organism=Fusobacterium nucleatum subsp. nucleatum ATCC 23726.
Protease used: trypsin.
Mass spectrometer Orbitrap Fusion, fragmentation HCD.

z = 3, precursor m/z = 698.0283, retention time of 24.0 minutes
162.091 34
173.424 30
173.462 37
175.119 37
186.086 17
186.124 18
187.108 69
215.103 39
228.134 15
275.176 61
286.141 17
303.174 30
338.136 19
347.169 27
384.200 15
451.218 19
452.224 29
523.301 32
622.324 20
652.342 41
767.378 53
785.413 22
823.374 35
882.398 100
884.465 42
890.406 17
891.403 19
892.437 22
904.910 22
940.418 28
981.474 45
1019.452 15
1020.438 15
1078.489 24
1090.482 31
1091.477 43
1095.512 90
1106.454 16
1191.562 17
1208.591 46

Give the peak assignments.
175.119 is y1+; 186.124 is internal GK; 187.108 is internal SV; 215.103 is internal VD; 228.134 is internal IN; 384.200 is b7-H2O++; 523.301 is y4+; 652.342 is y5+; 767.378 is y6+; 785.413 is b7+; 882.398 is y7+; 981.474 is y8+; 1078.489 is y9-NH3+; 1095.512 is y9+; 1191.562 is y10-NH3+; 1208.591 is y10+

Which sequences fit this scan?
1. LKDINNSVINVDDEYGKR (high, 99%)

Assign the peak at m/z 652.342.
The peak at m/z 652.342 comes from y5+, that is, the last 5 residues (EYGKR), charge 1+.

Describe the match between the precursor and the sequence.
Using the theoretical m/z of 698.0272, one obtains an error of +1.6 ppm.

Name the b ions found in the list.
b7.